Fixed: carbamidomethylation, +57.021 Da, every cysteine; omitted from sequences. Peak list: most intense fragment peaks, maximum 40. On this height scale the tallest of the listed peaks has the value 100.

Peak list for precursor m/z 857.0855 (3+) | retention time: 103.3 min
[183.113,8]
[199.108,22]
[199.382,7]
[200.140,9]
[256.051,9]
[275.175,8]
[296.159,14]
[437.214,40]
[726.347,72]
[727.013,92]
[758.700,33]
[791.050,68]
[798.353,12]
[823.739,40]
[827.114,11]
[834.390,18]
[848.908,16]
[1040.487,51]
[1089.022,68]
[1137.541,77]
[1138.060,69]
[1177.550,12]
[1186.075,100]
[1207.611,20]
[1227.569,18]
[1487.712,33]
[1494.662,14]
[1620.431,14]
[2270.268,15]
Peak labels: 437.214 y3, 834.390 y14²⁺, 1040.487 y18²⁺, 1089.022 y19²⁺, 1137.541 y20²⁺, 758.700 y20³⁺, 1186.075 y21²⁺, 791.050 y21³⁺, 199.108 b2, 296.159 b3, 1177.550 y21-NH3²⁺
Peptide candidates: {"TPPPPPAMIPMRPPYGYPGDFDR": 0.90}
Modified residues: none; Monoisotopic mass: 2568.2294 Da; Mass error: +2.1 ppm; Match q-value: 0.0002; From protein: Lipolysis-stimulated lipoprotein receptor (Lsr, Q99KG5); Residues: 283-305; Species: Mus musculus; Measured neutral mass: 2568.235 Da; Order not fixed by the main ion series: T1-P2, P6-I9, P10-D20, F21-R23

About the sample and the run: The sample analysed here came from Mus musculus. Ten commonly used mouse syngeneic tumor models were characterised by proteomics, alongside genomics and transcriptomics, to compare them with human tumors for immuno-oncology model selection. Cells grown in vitro and tumors grown in immunocompetent strain-matched mice were split into membrane-enriched and soluble fractions. These runs are membrane fractions, one per model. Sample conditions: strain: 4T1; tumor type: breast cancer; extract: membrane-enriched fraction. Protease: trypsin. Instrument: Q Exactive (fragmentation by HCD).